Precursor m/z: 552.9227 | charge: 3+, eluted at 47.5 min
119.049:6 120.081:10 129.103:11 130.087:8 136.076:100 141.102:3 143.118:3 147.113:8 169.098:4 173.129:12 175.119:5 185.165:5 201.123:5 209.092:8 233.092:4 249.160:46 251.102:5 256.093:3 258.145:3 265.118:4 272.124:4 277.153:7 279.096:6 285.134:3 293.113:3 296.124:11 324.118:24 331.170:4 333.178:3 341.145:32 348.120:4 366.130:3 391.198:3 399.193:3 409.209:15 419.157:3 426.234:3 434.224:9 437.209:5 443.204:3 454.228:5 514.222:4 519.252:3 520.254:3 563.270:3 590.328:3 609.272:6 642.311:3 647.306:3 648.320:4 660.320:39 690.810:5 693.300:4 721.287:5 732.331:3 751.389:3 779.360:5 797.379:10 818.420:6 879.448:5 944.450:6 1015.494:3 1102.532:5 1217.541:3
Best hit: YLYDSAFHPETGEK
Certainty: 99%
Modified residues: none
Molecular formula: C76H105N17O25
Calculated monoisotopic mass: 1655.7468 Da
Intensity explained: 60%
Backbone bonds with an ion: 11 of 13
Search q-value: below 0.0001
Taxon: Drosophila melanogaster
Stretches of unproven order: Y1-L2, G12-E13
Marked peaks: 147.11: y1, 333.18: y3, 434.22: y4, 563.27: y5, 660.32: y6, 797.38: y7, 399.19: y7^2, 944.45: y8, 1015.49: y9, 1102.53: y10, 1217.54: y11, 609.27: y11^2, 690.81: y12^2, 277.15: b2, 129.10: y1-18, 130.09: y1-17, 258.15: y2-18, 642.31: y6-18, 779.36: y7-18, 249.16: a2, 251.10: internal YD-28, 279.10: internal YD, 285.13: internal FH, 348.12: internal YDS-18, 366.13: internal YDS, 443.20: internal SAFH, 120.08: imm. F, 136.08: imm. Y

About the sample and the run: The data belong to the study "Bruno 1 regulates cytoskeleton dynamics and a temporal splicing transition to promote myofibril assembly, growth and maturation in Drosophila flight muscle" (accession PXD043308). Species: Drosophila melanogaster. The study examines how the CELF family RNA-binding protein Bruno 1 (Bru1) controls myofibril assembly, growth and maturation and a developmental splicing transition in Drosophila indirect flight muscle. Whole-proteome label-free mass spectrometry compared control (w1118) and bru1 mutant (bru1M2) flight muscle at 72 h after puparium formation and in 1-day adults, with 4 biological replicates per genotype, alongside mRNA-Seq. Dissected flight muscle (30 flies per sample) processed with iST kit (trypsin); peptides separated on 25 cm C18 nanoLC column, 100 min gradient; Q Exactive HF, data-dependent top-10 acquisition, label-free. The digesting enzyme was trypsin. Fragmentation by HCD; spectra measured on Q Exactive HF.